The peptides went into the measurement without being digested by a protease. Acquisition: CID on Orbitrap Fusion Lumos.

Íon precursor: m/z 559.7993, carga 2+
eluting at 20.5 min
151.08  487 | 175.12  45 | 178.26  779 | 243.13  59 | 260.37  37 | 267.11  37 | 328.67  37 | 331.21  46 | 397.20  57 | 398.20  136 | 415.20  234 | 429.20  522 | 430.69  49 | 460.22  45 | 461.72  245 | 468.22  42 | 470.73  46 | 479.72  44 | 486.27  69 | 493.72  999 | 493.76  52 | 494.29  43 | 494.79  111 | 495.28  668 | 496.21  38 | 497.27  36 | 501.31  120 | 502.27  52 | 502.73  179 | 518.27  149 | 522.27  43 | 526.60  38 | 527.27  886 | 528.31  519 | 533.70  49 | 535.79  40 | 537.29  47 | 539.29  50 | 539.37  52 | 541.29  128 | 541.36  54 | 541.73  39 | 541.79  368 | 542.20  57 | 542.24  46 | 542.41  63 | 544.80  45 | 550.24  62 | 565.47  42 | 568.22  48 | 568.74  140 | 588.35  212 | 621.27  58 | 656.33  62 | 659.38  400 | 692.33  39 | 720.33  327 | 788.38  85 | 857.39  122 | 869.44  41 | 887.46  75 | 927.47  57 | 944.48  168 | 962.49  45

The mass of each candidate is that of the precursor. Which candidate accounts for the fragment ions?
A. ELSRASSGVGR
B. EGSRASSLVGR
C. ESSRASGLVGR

The answer is C. Looking at matched b and y ions, we get 8 for A, 6 for B and 10 for C.

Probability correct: 99%
Peak identities:
175.12: y1
331.21: y3
460.22: b4
486.27: y10-H2O(2+)
495.28: y10(2+)
501.31: y5
588.35: y6
659.38: y7
788.38: b8
869.44: b9-H2O
887.46: b9
944.48: b10